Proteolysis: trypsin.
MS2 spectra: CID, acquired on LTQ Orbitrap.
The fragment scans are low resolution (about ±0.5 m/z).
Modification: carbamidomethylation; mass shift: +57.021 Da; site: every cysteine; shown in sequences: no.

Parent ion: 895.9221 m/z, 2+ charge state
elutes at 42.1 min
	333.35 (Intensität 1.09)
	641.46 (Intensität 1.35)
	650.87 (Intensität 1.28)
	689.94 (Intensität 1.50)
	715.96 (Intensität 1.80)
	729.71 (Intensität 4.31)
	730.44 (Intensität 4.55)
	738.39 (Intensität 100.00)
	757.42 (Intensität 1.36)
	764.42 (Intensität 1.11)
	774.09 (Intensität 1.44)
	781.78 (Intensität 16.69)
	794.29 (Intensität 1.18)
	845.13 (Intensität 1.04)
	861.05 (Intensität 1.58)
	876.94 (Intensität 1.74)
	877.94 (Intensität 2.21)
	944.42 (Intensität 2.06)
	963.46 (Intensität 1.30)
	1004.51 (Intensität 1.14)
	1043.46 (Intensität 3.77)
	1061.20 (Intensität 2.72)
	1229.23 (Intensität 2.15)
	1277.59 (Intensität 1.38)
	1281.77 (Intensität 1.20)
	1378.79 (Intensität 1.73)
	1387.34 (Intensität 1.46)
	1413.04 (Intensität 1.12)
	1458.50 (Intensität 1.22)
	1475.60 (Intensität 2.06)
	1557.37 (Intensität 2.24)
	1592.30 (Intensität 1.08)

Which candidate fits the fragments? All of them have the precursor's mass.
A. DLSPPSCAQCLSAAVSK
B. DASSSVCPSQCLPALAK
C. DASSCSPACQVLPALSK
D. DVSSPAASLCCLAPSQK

A - DLSPPSCAQCLSAAVSK. Looking at matched b and y ions, we get 14 for A, 1 for B, 2 for C and 1 for D.

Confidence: 99%
Fragment annotation: y14++ 738.39, y15++ 781.78, b11 1229.23, y14 1475.60, b15 1557.37